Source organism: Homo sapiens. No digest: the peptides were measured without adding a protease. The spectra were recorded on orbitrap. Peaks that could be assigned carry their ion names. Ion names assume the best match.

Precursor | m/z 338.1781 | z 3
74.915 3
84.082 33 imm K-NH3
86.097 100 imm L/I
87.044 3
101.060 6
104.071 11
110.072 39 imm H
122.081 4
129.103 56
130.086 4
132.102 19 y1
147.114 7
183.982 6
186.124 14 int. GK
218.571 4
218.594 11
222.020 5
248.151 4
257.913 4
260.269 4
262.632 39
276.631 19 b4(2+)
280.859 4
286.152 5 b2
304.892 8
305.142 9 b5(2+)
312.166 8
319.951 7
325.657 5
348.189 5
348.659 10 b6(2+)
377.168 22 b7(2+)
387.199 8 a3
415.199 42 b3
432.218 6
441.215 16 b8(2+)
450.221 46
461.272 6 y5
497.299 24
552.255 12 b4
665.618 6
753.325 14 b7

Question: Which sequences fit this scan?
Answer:
* REEHGSGKI 0.99

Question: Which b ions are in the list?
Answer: b2, b3, b4, b5, b6, b7 and b8.

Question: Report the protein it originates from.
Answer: Elongator complex protein 3 (ELP3, Q9H9T3), residues 510 to 518.

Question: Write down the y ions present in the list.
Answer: y1 and y5.